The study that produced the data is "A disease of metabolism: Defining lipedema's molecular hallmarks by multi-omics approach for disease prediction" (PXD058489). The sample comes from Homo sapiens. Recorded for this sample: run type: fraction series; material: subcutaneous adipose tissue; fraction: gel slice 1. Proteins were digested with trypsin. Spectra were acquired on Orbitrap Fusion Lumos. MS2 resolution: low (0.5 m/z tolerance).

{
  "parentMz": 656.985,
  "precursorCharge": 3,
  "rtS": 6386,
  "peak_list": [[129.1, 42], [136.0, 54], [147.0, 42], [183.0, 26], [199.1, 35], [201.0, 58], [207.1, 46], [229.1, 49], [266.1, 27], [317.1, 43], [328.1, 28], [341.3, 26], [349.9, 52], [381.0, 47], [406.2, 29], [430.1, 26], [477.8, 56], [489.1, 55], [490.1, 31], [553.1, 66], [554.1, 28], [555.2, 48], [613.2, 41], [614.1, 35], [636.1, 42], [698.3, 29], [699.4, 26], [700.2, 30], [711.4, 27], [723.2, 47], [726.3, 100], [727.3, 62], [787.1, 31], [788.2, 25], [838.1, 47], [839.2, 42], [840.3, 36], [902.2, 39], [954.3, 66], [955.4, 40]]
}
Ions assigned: 147.0 y1; 266.1 b2; 381.0 y3; 477.8 b8++; 553.1 y5; 554.1 y5 iso1; 613.2 b5; 698.3 a6; 700.2 y6; 726.3 b6; 727.3 b6 iso1; 787.1 y7; 838.1 b15++; 902.2 y8; 954.3 b8; 955.4 b8 iso1
Candidate: KHEAFLLDLN(+0.98)SFGDSM(+15.99)K
Conf.: 95%
Modified residues: deamidation on N10 and oxidation on M16 | Chemical formula: C87H133N21O29S | Calculated monoisotopic mass: 1967.9299 Da | Share of listed intensity explained: 45% | Bond coverage: 11 of 16 | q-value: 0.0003 | From protein: Spectrin alpha chain, erythrocytic 1 (SPTA1, P02549) | Location: 940-956 | Neutral mass: 1967.933 Da